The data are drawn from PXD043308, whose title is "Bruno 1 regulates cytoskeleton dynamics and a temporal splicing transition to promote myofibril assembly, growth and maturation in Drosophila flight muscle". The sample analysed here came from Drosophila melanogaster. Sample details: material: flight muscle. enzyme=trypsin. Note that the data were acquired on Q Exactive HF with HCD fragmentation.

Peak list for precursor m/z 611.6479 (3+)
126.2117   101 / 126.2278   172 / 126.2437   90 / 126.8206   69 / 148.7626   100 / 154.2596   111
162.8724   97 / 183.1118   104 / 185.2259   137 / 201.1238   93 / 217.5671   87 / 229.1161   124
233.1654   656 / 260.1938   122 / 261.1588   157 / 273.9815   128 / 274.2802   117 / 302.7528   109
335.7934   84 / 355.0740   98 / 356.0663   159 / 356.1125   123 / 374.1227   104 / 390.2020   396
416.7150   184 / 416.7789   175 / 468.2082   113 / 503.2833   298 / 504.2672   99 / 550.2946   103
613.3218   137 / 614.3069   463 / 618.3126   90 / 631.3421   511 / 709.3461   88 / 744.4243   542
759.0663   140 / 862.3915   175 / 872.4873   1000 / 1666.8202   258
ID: FIEVEEDVGALQNELK
Certainty: 99%
Formula: C81H129N19O29
Calculated monoisotopic mass: 1831.9204 Da
Intensity explained: 60%
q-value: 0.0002
From protein: RH03361p (TpnC4, Q8SZM6)
Stretches of unproven order: F1-I2, V4-E5, E6-D7, G9-A10, N13-E14, L15-K16
Interpreted peaks: y2 260.1938; y4 503.2833; y5 631.3421; y6 744.4243; y8 872.4873; b2 261.1588; b3 390.2020; b5 618.3126; b7 862.3915; y5-H2O 613.3218; y5-NH3 614.3069; a2 233.1654; int. EV-CO 201.1238; int. EV 229.1161